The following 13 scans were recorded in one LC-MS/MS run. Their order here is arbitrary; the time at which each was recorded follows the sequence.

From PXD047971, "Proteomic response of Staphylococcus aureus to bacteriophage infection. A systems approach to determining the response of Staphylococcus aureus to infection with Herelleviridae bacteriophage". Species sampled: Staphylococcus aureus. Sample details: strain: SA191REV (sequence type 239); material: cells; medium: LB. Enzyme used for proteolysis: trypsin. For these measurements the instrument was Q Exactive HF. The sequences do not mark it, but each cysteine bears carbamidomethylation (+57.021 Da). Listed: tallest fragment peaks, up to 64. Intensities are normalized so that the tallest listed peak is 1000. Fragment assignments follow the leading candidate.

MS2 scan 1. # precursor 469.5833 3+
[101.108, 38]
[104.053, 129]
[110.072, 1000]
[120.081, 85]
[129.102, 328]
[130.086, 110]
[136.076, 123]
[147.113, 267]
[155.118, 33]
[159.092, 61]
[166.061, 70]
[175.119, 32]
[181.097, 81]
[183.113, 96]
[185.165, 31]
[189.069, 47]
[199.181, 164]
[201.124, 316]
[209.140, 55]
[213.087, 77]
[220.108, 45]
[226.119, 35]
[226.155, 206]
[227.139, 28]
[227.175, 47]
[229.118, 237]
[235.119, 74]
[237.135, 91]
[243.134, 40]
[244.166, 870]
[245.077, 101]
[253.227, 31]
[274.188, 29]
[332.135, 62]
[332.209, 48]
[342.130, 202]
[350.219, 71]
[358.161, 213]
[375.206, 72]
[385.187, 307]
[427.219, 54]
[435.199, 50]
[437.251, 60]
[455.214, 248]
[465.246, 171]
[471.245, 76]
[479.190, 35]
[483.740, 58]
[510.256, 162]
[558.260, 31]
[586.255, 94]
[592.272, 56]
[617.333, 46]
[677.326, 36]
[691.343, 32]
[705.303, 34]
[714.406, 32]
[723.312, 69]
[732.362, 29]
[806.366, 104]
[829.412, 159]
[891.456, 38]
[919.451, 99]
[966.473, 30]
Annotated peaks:
y1 +K	147.113
y2 +P	244.166
y3 +M	375.206
y5 +EL	617.333
y6 +D	732.362
y7 +P	829.412
y8 +H	966.473
y8 2+	483.740
b2 +ID	229.118
b8	919.451
y1-H2O	129.102
y1-NH3	130.086
y2-H2O	226.155
y2-NH3	227.139
a2	201.124
a8	891.456
int(VH-CO)	209.140
int(PD)	213.087
int(HP)	235.119
int(VH)	237.135
int(EL)	243.134
int(DE)	245.077
int(PDE)	342.130
int(LVH)	350.219
int(DEL)	358.161
int(PDEL)	455.214
int(DLVH)	465.246
int(HPDE)	479.190
int(PDELM)	586.255
imm(K)	101.108
imm(M)	104.053
imm(H)	110.072
Best match: IDLVHPDELMPK, probability 0.99
RT (min): 79.4

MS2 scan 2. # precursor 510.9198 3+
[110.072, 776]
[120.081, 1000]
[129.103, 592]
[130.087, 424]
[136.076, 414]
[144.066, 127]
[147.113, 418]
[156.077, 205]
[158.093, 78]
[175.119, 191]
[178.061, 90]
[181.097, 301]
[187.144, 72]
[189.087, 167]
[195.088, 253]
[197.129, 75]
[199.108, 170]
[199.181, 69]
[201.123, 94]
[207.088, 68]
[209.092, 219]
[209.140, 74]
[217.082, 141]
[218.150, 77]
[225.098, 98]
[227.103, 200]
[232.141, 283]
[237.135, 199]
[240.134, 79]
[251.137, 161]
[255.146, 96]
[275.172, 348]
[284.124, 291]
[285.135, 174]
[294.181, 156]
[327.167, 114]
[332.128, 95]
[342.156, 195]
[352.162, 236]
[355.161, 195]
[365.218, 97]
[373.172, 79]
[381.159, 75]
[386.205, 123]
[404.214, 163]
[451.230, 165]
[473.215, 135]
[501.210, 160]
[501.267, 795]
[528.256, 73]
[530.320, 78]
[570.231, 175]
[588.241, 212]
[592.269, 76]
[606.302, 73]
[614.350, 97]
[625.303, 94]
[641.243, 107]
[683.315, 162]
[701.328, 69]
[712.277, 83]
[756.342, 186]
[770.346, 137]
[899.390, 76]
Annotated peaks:
y1 +K	147.113
y2 +A	218.150
y3 +G	275.172
y4 +E	404.214
y5 +P	501.267
y5 2+	251.137
y6 +L	614.350
b2 +DT	217.082
b4 +FH	501.210
b5 +S	588.241
b6 +I	701.328
y1-H2O	129.103
y1-NH3	130.087
y2-NH3	201.123
y4-H2O	386.205
b5-H2O	570.231
b6-H2O	683.315
b7-H2O	770.346
b8-H2O	899.390
a2	189.087
a4	473.215
int(PE-CO)	199.108
int(HS-H2O)	207.088
int(PE-H2O)	209.092
int(HS)	225.098
int(PE)	227.103
int(PEG)	284.124
int(FH)	285.135
int(PEGA)	355.161
imm(H)	110.072
imm(F)	120.081
Best match: DTFHSISELPEGAK, probability 0.99
RT (min): 65.3

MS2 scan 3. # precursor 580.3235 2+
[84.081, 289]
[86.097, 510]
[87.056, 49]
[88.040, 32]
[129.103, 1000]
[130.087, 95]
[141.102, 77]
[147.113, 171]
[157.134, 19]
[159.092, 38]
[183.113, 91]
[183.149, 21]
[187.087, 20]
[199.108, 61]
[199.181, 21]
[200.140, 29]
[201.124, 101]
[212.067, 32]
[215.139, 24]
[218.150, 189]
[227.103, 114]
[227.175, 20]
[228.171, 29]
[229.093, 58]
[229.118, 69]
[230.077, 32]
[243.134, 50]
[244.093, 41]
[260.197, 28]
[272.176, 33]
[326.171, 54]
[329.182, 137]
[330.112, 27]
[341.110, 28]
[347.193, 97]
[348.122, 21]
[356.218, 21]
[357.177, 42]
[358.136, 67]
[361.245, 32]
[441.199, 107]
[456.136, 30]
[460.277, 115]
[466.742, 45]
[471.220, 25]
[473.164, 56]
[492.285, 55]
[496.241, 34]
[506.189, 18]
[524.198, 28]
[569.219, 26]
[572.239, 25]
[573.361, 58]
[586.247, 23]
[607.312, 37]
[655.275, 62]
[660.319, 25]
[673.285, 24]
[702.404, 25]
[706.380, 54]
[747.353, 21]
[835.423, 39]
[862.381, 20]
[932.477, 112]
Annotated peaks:
y1 +K	147.113
y2 +I	260.197
y3 +T	361.245
y4 +M	492.285
y5 +D	607.312
y6 +V	706.380
y7 +E	835.423
y8 +P	932.477
y8 2+	466.742
b2 +VK	228.171
y1-H2O	129.103
y1-NH3	130.087
b6-NH3 2+	326.171
int(DMT-H2O)	330.112
int(DMT)	348.122
int(PEVD)	441.199
int(PEVDM)	572.239
int(PEVDMT)	673.285
imm(K-NH3)	84.081
imm(L/I)	86.097
imm(D)	88.040
Best match: VKPEVDMTIK, probability 0.99
Likely interfering peptide: LDNNEIIEAK, charge 2, m/z 579.80; its peaks: y2 218.150, b2 229.118, y3 347.193, y4 460.277, y5 573.361, b5 586.247, y6 702.404
RT (min): 53.0

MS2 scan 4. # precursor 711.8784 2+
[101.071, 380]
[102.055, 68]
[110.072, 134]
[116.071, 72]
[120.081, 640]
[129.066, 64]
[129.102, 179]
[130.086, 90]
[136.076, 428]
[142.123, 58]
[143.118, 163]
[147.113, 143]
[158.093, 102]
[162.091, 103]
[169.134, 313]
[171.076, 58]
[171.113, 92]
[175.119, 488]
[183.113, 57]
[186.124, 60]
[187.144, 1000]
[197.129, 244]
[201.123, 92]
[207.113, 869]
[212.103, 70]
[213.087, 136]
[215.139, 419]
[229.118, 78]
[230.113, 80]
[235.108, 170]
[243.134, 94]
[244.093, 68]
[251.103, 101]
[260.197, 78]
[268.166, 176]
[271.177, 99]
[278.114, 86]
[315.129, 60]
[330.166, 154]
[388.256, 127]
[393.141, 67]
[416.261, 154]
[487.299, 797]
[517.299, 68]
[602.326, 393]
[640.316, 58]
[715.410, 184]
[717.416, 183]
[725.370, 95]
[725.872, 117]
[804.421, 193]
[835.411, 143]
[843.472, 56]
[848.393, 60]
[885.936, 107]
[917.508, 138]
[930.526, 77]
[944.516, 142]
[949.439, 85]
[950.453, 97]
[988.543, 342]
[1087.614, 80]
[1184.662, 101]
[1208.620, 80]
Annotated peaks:
y1 +K	147.113
y2 +L	260.197
y4 +GA	388.256
y5 +E	517.299
y7 +SL	717.416
y9 +NV	930.526
y11 +DY	1208.620
b2 +TI	215.139
b3 +D	330.166
y1-H2O	129.102
y1-NH3	130.086
b2-H2O	197.129
a2	187.144
int(DYN)	393.141
imm(E)	102.055
imm(Y)	136.076
Best match: TIDYNVSLEGALK, probability 0.99
RT (min): 82.7

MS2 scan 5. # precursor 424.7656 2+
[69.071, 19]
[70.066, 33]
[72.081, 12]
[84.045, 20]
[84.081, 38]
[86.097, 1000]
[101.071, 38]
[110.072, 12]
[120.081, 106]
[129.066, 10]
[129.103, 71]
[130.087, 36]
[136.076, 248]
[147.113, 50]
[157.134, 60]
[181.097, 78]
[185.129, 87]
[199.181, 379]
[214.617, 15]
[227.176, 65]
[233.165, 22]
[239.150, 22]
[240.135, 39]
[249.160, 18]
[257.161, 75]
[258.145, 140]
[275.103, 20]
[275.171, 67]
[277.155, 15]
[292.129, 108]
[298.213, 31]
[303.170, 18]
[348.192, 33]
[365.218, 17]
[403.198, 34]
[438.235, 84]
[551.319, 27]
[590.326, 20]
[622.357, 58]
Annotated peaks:
y1 +K	147.113
y2 +Q	275.171
y3 +Y	438.235
y4 +L	551.319
y5 +A	622.357
b2 +LI	227.176
b3 +A	298.213
y1-H2O	129.103
y1-NH3	130.087
y2-H2O	257.161
y2-NH3	258.145
y5-NH3 2+	303.170
a2	199.181
int(IA-CO)	157.134
int(IA)	185.129
int(LY-CO)	249.160
int(LY)	277.155
int(YQ)	292.129
int(ALY)	348.192
imm(Q-NH3)	84.045
imm(K-NH3)	84.081
imm(L/I)	86.097
imm(Q)	101.071
imm(Y)	136.076
Best match: LIALYQK, probability 0.99
RT (min): 60.7

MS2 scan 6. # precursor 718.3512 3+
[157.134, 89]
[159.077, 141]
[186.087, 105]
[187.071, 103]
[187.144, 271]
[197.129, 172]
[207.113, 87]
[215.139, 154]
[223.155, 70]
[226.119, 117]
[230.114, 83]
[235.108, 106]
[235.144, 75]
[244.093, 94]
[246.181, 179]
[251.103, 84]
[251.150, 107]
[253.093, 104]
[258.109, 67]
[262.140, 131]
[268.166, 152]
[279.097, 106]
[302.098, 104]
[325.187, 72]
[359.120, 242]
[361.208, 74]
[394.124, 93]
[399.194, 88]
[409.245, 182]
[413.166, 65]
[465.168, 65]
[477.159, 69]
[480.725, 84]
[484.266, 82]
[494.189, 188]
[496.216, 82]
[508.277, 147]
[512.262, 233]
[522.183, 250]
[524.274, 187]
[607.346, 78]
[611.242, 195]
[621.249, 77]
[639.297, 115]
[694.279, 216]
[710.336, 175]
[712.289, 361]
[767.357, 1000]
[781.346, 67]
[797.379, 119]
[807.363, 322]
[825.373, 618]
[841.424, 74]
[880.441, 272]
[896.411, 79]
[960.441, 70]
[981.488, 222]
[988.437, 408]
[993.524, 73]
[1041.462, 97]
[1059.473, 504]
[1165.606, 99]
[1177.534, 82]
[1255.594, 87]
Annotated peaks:
y2 +VK	246.181
y3 +Y	409.245
y4 +D	524.274
y5 +D	639.297
y6 +A	710.336
y7 +G	767.357
y8 +L	880.441
y9 +T	981.488
y11 +AL	1165.606
b2 +TQ	230.114
b4 +EH	496.216
b5 +D	611.242
b6 +T	712.289
b7 +I	825.373
b8 +Y	988.437
b9 +A	1059.473
b6-H2O	694.279
b7-H2O	807.363
b9-H2O	1041.462
b11-H2O	1255.594
a7	797.379
a8	960.441
int(AD-CO)	159.077
int(AD)	187.071
int(TI-CO)	187.144
int(TI-H2O)	197.129
int(YA-CO)	207.113
int(TI)	215.139
int(YA)	235.108
int(GAD)	244.093
int(DY-CO)	251.103
int(HD)	253.093
int(QE)	258.109
int(DY)	279.097
int(ADD)	302.098
int(GADD)	359.120
int(DDY)	394.124
Best match: TQEHDTIYALTLGADDYVK, probability 0.99
RT (min): 85.7

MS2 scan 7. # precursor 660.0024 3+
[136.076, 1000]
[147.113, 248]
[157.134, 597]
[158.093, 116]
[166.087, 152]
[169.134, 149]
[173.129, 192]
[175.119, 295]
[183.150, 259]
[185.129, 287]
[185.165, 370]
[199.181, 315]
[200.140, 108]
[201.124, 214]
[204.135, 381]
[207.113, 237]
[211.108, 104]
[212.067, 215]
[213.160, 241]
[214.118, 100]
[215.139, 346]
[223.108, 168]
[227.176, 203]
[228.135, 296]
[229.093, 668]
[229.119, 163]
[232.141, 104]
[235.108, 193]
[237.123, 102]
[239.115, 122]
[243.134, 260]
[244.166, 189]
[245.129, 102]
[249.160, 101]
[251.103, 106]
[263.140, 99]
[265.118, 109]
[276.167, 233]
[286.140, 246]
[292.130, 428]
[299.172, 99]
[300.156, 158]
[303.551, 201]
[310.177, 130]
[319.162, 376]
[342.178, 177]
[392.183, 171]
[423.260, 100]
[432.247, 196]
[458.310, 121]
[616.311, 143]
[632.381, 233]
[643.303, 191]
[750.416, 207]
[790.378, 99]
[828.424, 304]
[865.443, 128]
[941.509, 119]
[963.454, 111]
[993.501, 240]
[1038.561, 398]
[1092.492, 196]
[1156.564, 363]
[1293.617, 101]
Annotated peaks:
y1 +R	175.119
y2 +G	232.141
y4 +LI	458.310
y6 +YE	750.416
y7 +D	865.443
y8 +Q	993.501
y9 +Y	1156.564
y10 +H	1293.617
b2 +AI	185.129
y1-NH3	158.093
a2	157.134
int(VQA)	299.172
imm(Y)	136.076
Best match: AIVQATTHYQDYELIGR, probability 0.90
RT (min): 89.1

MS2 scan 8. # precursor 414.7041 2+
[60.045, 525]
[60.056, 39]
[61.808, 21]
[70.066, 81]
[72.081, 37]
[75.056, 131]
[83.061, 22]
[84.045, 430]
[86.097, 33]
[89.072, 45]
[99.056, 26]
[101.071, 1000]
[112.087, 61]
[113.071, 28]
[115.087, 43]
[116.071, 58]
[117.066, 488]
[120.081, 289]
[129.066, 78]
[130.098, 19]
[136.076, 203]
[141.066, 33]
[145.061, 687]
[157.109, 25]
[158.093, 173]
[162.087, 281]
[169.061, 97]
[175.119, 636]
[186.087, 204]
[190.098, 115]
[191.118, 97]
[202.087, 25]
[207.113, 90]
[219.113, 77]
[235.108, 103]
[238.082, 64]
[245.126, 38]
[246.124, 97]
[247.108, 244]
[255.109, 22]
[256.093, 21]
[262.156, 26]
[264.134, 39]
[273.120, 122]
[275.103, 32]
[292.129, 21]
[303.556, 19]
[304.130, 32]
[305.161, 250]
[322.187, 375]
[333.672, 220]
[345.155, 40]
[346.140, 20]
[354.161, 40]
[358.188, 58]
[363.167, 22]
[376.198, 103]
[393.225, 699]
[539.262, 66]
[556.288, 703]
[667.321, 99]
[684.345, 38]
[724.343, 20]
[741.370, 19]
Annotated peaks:
y1 +R	175.119
y2 +F	322.187
y3 +A	393.225
y4 +Y	556.288
y5 +Q	684.345
y6 +G	741.370
b2 +SG	145.061
b3 +Q	273.120
y1-H2O	157.109
y1-NH3	158.093
y2-NH3	305.161
y3-NH3	376.198
y4-NH3	539.262
y5-NH3	667.321
y6-NH3	724.343
b3-H2O	255.109
b3-NH3	256.093
a1	60.045
a2	117.066
a3	245.126
int(GQ)	186.087
int(AF-CO)	191.118
int(YA-CO)	207.113
int(AF)	219.113
int(YA)	235.108
int(QY-CO)	264.134
int(QY)	292.129
int(QYA)	363.167
imm(Q-NH3)	84.045
imm(Q)	101.071
imm(R-NH3)	112.087
imm(F)	120.081
imm(Y)	136.076
Best match: SGQYAFR, probability 0.99
RT (min): 43.4

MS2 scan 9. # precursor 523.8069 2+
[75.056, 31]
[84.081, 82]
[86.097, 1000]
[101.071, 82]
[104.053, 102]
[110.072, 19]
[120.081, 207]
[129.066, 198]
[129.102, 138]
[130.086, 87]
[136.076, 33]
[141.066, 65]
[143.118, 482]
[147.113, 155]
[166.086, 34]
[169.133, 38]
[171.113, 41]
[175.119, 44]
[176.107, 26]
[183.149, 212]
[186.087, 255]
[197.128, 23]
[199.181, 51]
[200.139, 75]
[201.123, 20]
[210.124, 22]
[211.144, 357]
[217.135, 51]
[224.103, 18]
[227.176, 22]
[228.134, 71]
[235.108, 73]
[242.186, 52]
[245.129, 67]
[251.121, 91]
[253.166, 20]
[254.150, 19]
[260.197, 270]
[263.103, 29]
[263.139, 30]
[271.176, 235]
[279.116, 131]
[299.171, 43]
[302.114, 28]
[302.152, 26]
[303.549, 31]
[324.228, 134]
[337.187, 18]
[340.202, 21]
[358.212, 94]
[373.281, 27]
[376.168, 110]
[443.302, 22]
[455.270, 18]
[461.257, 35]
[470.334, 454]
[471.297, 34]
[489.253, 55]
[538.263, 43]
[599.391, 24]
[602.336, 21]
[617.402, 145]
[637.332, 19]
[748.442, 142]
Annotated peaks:
y1 +K	147.113
y2 +I	260.197
y3 +I	373.281
y4 +P	470.334
y5 +F	617.402
y6 +M	748.442
b2 +AG	129.066
b3 +G	186.087
b4 +I	299.171
y1-H2O	129.102
y1-NH3	130.086
y2-H2O	242.186
a2	101.071
a4	271.176
int(GI-CO)	143.118
int(GI)	171.113
int(PI-CO)	183.149
int(II-CO)	199.181
int(PI)	211.144
int(FP-CO)	217.135
int(II)	227.176
int(GGI)	228.134
int(FP)	245.129
int(MF-CO)	251.121
int(MF)	279.116
int(GIM)	302.152
int(PII)	324.228
int(FPI)	358.212
int(MFP)	376.168
int(FPII)	471.297
int(IMFP)	489.253
imm(K-NH3)	84.081
imm(L/I)	86.097
imm(M)	104.053
imm(F)	120.081
Best match: AGGIMFPIIK, probability 0.99
RT (min): 92.3

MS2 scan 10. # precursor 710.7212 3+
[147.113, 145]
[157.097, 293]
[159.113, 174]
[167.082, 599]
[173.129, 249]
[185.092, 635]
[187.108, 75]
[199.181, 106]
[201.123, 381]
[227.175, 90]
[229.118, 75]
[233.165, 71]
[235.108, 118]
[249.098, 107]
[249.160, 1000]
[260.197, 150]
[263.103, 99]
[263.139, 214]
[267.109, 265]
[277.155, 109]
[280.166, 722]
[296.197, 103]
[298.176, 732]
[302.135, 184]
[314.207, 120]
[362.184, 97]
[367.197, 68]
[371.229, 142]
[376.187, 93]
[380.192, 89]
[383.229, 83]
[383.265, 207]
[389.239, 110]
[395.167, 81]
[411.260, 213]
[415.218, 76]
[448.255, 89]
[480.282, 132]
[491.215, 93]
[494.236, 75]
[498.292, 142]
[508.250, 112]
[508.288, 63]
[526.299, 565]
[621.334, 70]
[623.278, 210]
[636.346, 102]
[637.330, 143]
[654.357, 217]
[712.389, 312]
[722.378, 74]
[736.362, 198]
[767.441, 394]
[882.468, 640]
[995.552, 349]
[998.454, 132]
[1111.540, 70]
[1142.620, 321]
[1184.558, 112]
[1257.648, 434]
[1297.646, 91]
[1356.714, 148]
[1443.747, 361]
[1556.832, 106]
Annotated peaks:
y1 +K	147.113
y2 +L	260.197
y3 +E	389.239
y4 +H	526.299
y5 +Q	654.357
y6 +L	767.441
y7 +D	882.468
y8 +L	995.552
y9 +F	1142.620
y10 +D	1257.648
y11 +V	1356.714
y12 +S	1443.747
y12 2+	722.378
y13 +L	1556.832
b2 +LY	277.155
y3-H2O	371.229
y4-H2O	508.288
y5-H2O	636.346
y5-NH3	637.330
a2	249.160
int(PS-CO)	157.097
int(SV-CO)	159.113
int(PS-H2O)	167.082
int(SL-CO)	173.129
int(PS)	185.092
int(SV)	187.108
int(LL-CO)	199.181
int(SL)	201.123
int(LL)	227.175
int(LD)	229.118
int(DF-CO)	235.108
int(HE-H2O)	249.098
int(DF)	263.103
int(HE)	267.109
int(PSL-H2O)	280.166
int(SLL-H2O)	296.197
int(PSL)	298.176
int(SVD)	302.135
int(SLL)	314.207
int(HEL-H2O)	362.184
int(DFL)	376.187
int(HEL)	380.192
int(QHE)	395.167
int(PSLL)	411.260
int(LSVD)	415.218
int(DFLD)	491.215
int(DLQH)	494.236
int(PSLLS)	498.292
int(LQHE)	508.250
Best match: LYPSLLSVDFLDLQHELK, probability 0.99
RT (min): 114.6

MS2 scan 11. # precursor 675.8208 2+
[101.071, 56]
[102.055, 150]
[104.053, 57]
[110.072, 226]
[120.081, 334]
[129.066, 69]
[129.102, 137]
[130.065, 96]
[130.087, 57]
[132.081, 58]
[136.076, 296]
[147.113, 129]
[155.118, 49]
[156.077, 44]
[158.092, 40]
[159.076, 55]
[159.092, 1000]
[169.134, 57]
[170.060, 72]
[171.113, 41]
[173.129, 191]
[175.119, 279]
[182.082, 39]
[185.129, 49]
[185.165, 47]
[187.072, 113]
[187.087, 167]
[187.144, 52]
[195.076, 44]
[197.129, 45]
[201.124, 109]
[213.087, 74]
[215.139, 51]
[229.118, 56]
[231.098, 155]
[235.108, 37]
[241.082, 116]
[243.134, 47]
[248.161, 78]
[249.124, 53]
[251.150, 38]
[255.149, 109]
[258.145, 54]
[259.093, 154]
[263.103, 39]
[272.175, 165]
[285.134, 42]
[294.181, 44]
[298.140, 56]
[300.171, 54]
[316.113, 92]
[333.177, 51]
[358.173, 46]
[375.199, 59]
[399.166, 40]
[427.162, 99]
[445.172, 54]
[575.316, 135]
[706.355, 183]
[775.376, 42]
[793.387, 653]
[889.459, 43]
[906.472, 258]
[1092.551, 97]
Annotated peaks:
y1 +R	175.119
y3 +AE	375.199
y5 +SL	575.316
y6 +M	706.355
y7 +S	793.387
y8 +L	906.472
y9 +W	1092.551
b2 +EE	259.093
b3 +W	445.172
y1-NH3	158.092
y3-NH3	358.173
y7-H2O	775.376
b2-H2O	241.082
b3-H2O	427.162
a1	102.055
a2	231.098
int(LS-CO)	173.129
int(LA)	185.129
int(LS)	201.124
int(WL-CO)	272.175
int(WL)	300.171
imm(M)	104.053
imm(W)	159.092
Best match: EEWLSMSLAER, probability 0.99
RT (min): 86.7

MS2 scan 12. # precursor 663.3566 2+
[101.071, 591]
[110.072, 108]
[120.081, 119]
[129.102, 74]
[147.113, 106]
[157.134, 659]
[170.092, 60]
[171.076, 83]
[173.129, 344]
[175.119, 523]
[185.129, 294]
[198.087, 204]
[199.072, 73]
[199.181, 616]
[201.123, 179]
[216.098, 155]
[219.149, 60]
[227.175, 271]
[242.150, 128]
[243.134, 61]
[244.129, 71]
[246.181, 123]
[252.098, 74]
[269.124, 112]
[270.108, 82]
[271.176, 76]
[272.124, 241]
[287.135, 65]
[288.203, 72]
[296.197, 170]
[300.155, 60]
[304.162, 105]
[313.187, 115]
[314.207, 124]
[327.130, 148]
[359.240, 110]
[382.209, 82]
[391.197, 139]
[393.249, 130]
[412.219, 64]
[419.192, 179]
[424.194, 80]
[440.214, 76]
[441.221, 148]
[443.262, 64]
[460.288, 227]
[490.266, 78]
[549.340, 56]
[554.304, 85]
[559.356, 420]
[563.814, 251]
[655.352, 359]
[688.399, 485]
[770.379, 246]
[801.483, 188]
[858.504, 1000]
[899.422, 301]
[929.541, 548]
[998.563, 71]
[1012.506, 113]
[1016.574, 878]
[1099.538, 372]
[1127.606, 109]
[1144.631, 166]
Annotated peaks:
y1 +R	175.119
y2 +E	304.162
y3 +H	441.221
y4 +L	554.304
y5 +T	655.352
y6 +D	770.379
y7 +E	899.422
y8 +L	1012.506
y9 +S	1099.538
b2 +LL	227.175
b3 +S	314.207
y2-NH3	287.135
y3-NH3	424.194
b3-H2O	296.197
a2	199.181
imm(H)	110.072
Best match: LLSLEDTLHER, probability 0.99
RT (min): 71.1

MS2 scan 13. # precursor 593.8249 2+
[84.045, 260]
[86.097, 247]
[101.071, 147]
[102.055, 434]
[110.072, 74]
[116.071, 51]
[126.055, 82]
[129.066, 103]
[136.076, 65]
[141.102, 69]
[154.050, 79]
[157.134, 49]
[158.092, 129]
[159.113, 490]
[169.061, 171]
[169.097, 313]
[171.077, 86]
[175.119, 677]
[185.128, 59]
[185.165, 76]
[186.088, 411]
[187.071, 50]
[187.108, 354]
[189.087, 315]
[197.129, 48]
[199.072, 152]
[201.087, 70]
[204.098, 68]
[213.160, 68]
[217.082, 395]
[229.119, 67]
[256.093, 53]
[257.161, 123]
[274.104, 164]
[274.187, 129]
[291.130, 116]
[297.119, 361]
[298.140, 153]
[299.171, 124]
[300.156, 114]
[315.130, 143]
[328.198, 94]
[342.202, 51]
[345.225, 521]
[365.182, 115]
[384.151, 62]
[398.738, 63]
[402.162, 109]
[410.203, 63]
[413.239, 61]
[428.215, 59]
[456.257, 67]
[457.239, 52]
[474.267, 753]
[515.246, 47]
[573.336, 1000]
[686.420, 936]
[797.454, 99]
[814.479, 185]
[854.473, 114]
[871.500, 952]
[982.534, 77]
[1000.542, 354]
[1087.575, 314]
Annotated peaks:
y1 +R	175.119
y2 +V	274.187
y3 +A	345.225
y4 +E	474.267
y5 +V	573.336
y6 +L	686.420
y7 +Q	814.479
y8 +G	871.500
y9 +E	1000.542
y10 +S	1087.575
b2 +VS	187.108
y1-NH3	158.092
y2-NH3	257.161
y3-NH3	328.198
y4-H2O	456.257
y4-NH3	457.239
y7-NH3	797.454
y7-H2O 2+	398.738
y8-NH3	854.473
y9-H2O	982.534
b2-H2O	169.097
b3-H2O	298.140
a2	159.113
int(EG-H2O)	169.061
int(LV-CO)	185.165
int(GQ)	186.088
int(EG)	187.071
int(SE-CO)	189.087
int(SE-H2O)	199.072
int(EA)	201.087
int(LV)	213.160
int(SE)	217.082
int(VE)	229.119
int(SEG-H2O)	256.093
int(SEG)	274.104
int(EGQ-H2O)	297.119
int(GQL)	299.171
int(VEA)	300.156
int(EGQ)	315.130
int(LVE)	342.202
int(SEGQ)	402.162
int(LVEA)	413.239
int(EGQL)	428.215
imm(E-H2O)	84.045
imm(L/I)	86.097
imm(Q)	101.071
imm(E)	102.055
Best match: VSEGQLVEAVR, probability 0.99
RT (min): 62.7